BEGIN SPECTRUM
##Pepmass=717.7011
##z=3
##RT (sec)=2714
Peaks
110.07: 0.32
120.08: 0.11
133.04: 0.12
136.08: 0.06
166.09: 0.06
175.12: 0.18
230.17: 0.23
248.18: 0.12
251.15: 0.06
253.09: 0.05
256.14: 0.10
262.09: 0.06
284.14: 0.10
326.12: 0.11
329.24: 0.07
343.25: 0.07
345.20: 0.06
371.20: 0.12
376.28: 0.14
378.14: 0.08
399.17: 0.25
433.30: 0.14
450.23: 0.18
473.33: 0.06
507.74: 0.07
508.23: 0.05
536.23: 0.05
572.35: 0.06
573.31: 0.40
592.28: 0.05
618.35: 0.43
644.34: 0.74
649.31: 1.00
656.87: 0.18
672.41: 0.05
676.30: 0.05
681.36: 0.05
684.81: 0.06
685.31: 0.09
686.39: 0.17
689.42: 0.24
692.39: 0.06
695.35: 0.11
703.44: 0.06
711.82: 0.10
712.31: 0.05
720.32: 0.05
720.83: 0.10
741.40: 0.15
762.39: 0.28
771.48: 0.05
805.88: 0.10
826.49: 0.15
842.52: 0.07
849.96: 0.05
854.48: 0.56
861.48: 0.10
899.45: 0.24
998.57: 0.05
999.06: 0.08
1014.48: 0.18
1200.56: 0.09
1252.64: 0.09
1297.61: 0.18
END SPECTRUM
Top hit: [TMT6plex]-DLDAPLPWDHLGC[Carbamidomethyl]GVTR (prob. 0.99)
Mods: a TMT 6/10/11-plex tag on the N-terminus and carbamidomethylation on C13
Monoisotopic mass: 2150.0782 Da
Error: +1.5 ppm
Share of listed intensity explained: 63%
Bond coverage: 12 of 16
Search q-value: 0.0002
Residues the ladder does not order: L2-D3, C13-T16
Interpreted peaks: y6 at 649.31, b4 at 644.34, b6 at 854.48, b3 at 573.31, Imm-H at 110.07, y7 at 762.39, internal-PWD at 399.17, y8 at 899.45, intact tag at 230.17, y9 at 1014.48, y1 at 175.12, y11 at 1297.61, y8²⁺ at 450.23, b5 at 741.40, a6 at 826.49, Imm-C(cam) at 133.04, b10²⁺ at 695.35, internal-PW-CO at 256.14, internal-PW at 284.14, y10 at 1200.56, b9 at 1252.64, y9²⁺ at 507.74, b1 at 345.20, internal-HL at 251.15, y5 at 592.28, internal-PWDH at 536.23, internal-DH at 253.09

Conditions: The sample material stems from Oceanidesulfovibrio marinus. Recorded for this sample: run type: fraction series; strain: CS1; material: cells. Protein cleavage by trypsin. MS2 spectra: HCD, acquired on Q Exactive Plus.